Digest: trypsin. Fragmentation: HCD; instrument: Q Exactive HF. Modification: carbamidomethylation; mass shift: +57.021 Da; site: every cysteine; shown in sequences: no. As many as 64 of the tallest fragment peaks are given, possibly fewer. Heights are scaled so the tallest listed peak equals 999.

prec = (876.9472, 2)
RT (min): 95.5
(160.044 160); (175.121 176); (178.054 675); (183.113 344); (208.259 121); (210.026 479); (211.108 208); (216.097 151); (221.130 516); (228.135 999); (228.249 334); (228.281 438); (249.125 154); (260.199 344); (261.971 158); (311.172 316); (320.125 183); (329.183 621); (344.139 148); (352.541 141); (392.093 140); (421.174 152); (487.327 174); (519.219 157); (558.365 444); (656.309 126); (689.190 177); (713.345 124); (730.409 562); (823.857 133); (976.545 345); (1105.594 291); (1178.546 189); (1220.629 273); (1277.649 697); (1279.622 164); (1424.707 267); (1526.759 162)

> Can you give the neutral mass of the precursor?
Taking the proton mass 1.00728 off the m/z and then multiplying by 2 gives 1751.880 Da.

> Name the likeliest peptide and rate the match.
LNTFGDEVFGDAQVLK (99%)

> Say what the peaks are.
b2-NH3 211.108, internal NT 216.097, internal TF-CO 221.130, b2 228.135, internal TF 249.125, y2 260.199, b3-H2O 311.172, internal FGD 320.125, b3 329.183, internal TFGD 421.174, y4 487.327, y5 558.365, y7 730.409, y9 976.545, y10 1105.594, y11 1220.629, y12 1277.649, y13 1424.707

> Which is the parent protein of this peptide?
Laminin subunit gamma-1-like (LOC112454210, A0A6J1PPH9, Temnothorax curvispinosus), residues 252 to 267 (not unique: other genes encoding it, 1).

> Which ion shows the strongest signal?
m/z 228.135 = b2; the first 2 residues (LN), charge 1+.

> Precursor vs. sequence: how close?
Computed m/z 876.9438, giving +3.9 ppm error.

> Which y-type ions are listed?
y2, y4, y5, y7, y9, y10, y11, y12 and y13.